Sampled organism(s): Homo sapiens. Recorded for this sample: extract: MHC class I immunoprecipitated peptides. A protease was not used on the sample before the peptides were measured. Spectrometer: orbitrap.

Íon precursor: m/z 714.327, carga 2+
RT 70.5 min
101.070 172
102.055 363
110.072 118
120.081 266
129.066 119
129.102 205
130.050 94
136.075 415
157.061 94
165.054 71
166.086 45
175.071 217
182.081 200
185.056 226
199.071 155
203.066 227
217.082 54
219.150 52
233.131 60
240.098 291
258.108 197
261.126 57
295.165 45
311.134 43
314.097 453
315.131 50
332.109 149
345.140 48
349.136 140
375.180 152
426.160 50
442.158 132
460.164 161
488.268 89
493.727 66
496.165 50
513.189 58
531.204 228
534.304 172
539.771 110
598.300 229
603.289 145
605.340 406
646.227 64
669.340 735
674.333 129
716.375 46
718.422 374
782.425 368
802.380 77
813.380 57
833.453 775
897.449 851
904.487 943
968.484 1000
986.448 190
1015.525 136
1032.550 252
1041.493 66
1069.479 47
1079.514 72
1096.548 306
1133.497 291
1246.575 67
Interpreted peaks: 101.070 = imm. Q; 102.055 = imm. E; 136.075 = imm. Y; 175.071 = a2; 182.081 = y1; 185.056 = b2-H2O; 199.071 = int SE-H2O; 203.066 = b2; 217.082 = int SE; 233.131 = int M(+15.99)L-CO; 240.098 = int EQ-H2O; 258.108 = int EQ; 261.126 = int M(+15.99)L; 295.165 = y2; 314.097 = b3-H2O; 315.131 = int QAD; 332.109 = b3; 345.140 = int SEQ; 375.180 = int ARM(+15.99); 442.158 = b4-H2O; 460.164 = b4; 488.268 = int IARM(+15.99); 493.727 = b9++; 513.189 = b5-H2O; 531.204 = b5; 534.304 = y4-CH4SO; 539.771 = y9-H2O++; 598.300 = y4; 605.340 = y5-CH4SO; 646.227 = b6; 669.340 = y5; 718.422 = y6-CH4SO; 782.425 = y6; 833.453 = y7-CH4SO; 897.449 = y7; 904.487 = y8-CH4SO; 968.484 = y8; 986.448 = b9; 1032.550 = y9-CH4SO; 1079.514 = y9-NH3; 1096.548 = y9; 1133.497 = b10; 1246.575 = b11
Shortlist:
- DSEQADIARM(+15.99)LY 99%
Mods: oxidation on M10 | Molecular formula: C59H94N16O23S | Bonds covered: 10 of 11 | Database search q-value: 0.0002 | Species: Homo sapiens | Stretches of unproven order: D1-S2